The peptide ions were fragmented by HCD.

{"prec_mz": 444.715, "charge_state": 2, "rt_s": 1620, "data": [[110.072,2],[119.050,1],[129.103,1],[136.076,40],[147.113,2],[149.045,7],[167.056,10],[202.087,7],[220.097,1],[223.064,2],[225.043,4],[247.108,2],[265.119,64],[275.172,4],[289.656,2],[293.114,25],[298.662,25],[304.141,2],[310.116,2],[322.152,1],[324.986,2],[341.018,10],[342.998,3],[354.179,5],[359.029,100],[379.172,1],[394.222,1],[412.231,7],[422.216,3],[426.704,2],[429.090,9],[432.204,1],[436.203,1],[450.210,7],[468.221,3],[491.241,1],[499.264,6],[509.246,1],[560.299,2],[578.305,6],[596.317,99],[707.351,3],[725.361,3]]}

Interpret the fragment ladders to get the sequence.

Precursor at m/z 444.715 and 2+, hence neutral mass 887.415 Da.

The y series goes from the C-terminus, and its starting value is water plus a proton (19.018):
y1 147.113: +128.095 = K
y? 275.172: +128.059 = a gap (could be Q, or A + G, in either order)
y? 412.231: +137.059 = H
y? 499.264: +87.033 = S
y? 596.317: +97.053 = P
y? 725.361: +129.044 = E
Final y -> MH+: 163.06 = Y

Putting the steps together: YEPSH[128.059 Da]K. This is not a full sequence.

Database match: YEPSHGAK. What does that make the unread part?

128.059 = GA (calculated 128.059)
The peptide's calculated mass is 887.414 Da.

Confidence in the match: secure, 99%
Matched peaks: y1 147.11, y3 275.17, y4 412.23, y5 499.26, y6 596.32, y6^2 298.66, y7 725.36, b2 293.11, y1-H2O 129.10, y4-H2O 394.22, y6-H2O 578.31, y6-H2O^2 289.66, y7-H2O 707.35, y7-H2O^2 354.18, a2 265.12, p-NH3^2 436.20, internal PSH-H2O 304.14, internal PSH 322.15, internal PSHG 379.17, internal PSHGA 450.21, immonium H 110.07, immonium Y 136.08